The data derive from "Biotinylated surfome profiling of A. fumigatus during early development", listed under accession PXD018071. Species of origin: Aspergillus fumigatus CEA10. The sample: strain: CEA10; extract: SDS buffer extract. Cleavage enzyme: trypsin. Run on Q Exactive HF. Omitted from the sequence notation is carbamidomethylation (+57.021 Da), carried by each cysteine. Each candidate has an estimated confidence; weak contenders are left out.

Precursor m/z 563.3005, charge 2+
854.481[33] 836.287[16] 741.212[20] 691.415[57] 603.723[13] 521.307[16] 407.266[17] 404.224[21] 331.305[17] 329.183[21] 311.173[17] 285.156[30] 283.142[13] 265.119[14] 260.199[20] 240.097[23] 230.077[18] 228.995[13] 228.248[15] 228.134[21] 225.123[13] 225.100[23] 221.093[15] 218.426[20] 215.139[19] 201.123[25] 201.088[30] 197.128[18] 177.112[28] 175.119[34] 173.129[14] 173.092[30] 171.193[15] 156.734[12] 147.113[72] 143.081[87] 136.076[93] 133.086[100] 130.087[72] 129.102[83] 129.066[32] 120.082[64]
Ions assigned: y1 (147.11) | y2 (260.20) | y3 (407.27) | y4 (521.31) | y6 (691.42) | y7 (854.48) | b2 (143.08) | y1-18 (129.10) | y1-17 (130.09) | int(AE-28) (173.09) | int(AE) (201.09) | int(YG) (221.09) | int(LN) (228.13) | int(GLN) (285.16) | imm. F (120.08) | imm. Y (136.08)
Leading candidate: AAEYGLNFIK (firm, 99%)
Mods: none | Formula: C53H80N12O15 | Monoisotopic mass: 1124.5866 Da | Explained intensity: 56% | Backbone bonds with an ion: 7 of 9 | From protein: Succinate--CoA ligase [ADP-forming] subunit beta, mitochondrial (TCA9, A0A229W2K6) | Location: 285-294 | Neutral mass: 1124.586 Da | Stretches of unproven order: G5-L6